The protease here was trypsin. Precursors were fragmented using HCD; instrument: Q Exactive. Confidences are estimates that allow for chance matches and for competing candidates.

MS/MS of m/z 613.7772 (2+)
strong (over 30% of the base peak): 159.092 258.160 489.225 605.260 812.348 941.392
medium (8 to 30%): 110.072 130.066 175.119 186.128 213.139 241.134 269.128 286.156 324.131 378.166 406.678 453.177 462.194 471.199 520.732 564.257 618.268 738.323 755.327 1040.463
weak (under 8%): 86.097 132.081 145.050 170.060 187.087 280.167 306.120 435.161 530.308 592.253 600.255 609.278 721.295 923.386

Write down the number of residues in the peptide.
The peptide has 10 residues.

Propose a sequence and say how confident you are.
WVEGHEPGC[Carbamidomethyl]R - 90%

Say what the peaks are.
110.07 [imm. H], 159.09 [imm. W], 175.12 [y(1)], 258.16 [a(2)], 286.16 [b(2)], 306.12 [internal EGH-H2O], 324.13 [internal EGH], 378.17 [y(6)(2+)], 406.68 [y(7)(2+)], 453.18 [internal EGHE], 462.19 [y(8)-H2O(2+)], 471.20 [y(8)(2+)], 489.23 [y(4)], 520.73 [y(9)(2+)], 600.26 [y(5)-H2O], 605.26 [precursor-NH3(2+)], 609.28 [b(5)], 618.27 [y(5)], 738.32 [b(6)], 755.33 [y(6)], 812.35 [y(7)], 923.39 [y(8)-H2O], 941.39 [y(8)], 1040.46 [y(9)]

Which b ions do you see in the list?
b2, b5 and b6.

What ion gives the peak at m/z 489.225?
Identity of m/z 489.225: y(4) - the last 4 residues (PGCR), charge 1+.

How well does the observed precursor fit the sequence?
A theoretical m/z of 613.7722 puts the error at +8.2 ppm.

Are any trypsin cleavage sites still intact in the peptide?
Count: 0.